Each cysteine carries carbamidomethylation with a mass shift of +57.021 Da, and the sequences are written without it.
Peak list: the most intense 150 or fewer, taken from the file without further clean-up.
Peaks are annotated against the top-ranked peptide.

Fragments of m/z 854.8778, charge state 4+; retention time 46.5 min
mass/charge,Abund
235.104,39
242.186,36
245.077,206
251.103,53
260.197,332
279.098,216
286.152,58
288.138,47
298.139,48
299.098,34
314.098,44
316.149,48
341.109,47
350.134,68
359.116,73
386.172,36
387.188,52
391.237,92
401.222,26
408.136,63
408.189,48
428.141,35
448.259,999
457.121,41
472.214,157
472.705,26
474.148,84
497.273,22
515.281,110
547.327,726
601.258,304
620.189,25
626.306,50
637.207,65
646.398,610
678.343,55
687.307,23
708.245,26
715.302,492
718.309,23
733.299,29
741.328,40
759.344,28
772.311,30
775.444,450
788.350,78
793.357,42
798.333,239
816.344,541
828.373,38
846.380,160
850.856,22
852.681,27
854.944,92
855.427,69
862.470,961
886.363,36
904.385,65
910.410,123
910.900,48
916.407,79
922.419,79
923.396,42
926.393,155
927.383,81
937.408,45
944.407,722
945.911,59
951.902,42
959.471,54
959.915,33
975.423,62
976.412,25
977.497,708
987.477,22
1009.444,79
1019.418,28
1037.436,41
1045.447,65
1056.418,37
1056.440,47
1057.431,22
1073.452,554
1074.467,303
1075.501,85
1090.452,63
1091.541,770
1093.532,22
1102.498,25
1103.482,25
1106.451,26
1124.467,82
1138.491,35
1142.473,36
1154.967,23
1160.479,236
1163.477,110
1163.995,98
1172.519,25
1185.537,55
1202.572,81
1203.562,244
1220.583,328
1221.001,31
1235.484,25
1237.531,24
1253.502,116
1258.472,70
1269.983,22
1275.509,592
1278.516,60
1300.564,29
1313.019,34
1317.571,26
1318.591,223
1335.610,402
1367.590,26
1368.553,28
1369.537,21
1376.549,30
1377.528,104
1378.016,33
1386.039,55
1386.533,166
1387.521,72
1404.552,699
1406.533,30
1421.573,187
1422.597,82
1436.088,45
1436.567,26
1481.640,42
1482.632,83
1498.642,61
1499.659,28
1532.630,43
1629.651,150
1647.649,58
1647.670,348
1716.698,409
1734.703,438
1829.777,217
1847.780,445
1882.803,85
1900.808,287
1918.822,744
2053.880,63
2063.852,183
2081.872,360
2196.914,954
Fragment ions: 260.197: y2 +IK, 391.237: y3 +M, 448.259: y4 +G, 547.327: y5 +V, 646.398: y6 +V, 775.444: y7 +E, 862.470: y8 +S, 977.497: y9 +D, 1091.541: y10 +N, 1220.583: y11 +E, 1335.610: y12 +D, 1172.519: y21^2+, 286.152: b2 +RE, 472.214: b4 +GE, 601.258: b5 +E, 715.302: b6 +N, 816.344: b7 +T, 944.407: b8 +Q, 472.705: b8^2+, 1073.452: b9 +E, 1160.479: b10 +S, 1275.509: b11 +D, 1404.552: b12 +E, 1647.670: b14 +KD, 1734.703: b15 +S, 1847.780: b16 +L, 1918.822: b17 +A, 959.915: b17^2+, 2081.872: b18 +Y, 2196.914: b19 +D, 1163.477: b20^2+ +E, 242.186: y2-H2O, 1202.572: y11-H2O, 1203.562: y11-NH3, 1318.591: y12-NH3, 1481.640: y13-NH3, 741.328: y13-NH3^2+, 798.333: b7-H2O, 926.393: b8-H2O, 927.383: b8-NH3, 1056.418: b9-NH3, 1142.473: b10-H2O, 1258.472: b11-NH3, 1386.533: b12-H2O, 1629.651: b14-H2O, 1716.698: b15-H2O, 1829.777: b16-H2O, 1900.808: b17-H2O, 1090.452: b19-NH3^2+, 1154.967: b20-NH3^2+, 1313.019: b23-NH3^2+, 687.307: a6, 788.350: a7, 916.407: a8, 1376.549: a12, 245.077: DE internal, 251.103: YD-CO internal, 279.098: YD internal, 288.138: VGM internal, 298.139: DSL-H2O internal, 316.149: DSL internal, 350.134: AYD internal, 387.188: DSLA internal, 401.222: VGMI internal, 474.148: DEND internal
Proposed sequence: REGEENTQESDEKDSLAYDENDSEVVGMIK
How sure: firm
Modifications: none; Formula: C138H218N38O61S; Calculated mass: 3415.4845 Da; Error: -0.7 ppm; Share of listed intensity explained: 79%; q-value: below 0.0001; Source protein: Scaffold protein Nfu/NifU N-terminal domain-containing protein (SMACR_02461, A0A8S8ZTI5); Taxon: Sordaria macrospora; Measured neutral mass: 3415.482 Da; Residues the ladder does not order: R1-E2, G3-E4, K13-D14, I29-K30

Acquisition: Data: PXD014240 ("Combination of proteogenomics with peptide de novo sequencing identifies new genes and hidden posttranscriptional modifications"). Sample from Sordaria macrospora. Proteolysis was carried out with trypsin.